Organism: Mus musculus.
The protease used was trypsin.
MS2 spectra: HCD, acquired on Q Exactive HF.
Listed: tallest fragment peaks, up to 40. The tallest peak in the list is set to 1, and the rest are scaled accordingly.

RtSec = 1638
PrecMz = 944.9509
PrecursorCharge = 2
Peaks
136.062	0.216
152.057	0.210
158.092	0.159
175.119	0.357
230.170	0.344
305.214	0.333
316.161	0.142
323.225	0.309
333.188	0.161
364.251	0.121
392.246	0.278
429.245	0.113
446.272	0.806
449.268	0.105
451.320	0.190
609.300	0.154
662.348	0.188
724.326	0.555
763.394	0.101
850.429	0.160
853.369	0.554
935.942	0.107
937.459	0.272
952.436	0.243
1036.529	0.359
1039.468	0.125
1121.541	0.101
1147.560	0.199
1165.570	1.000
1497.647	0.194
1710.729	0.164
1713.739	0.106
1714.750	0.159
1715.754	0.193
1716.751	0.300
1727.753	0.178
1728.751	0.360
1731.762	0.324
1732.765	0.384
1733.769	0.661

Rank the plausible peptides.
[TMTpro]-SGC[Carbamidomethyl]DEVSSTSELGTR [near certain]

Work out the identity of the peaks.
y11 1165.570
y4 446.272
b4 724.326
b5 853.369
y10 1036.529
y1 175.119
intact tag 305.214
b1 392.246
y9 937.459
b6 952.436
y11-H2O 1147.560
y14 1497.647
y6 662.348
y3 333.188
y8 850.429
y1-NH3 158.092
b3 609.300
y3-NH3 316.161
b7 1039.468
a1 364.251
y4-NH3 429.245
precursor-H2O++ 935.942
b2 449.268
y7 763.394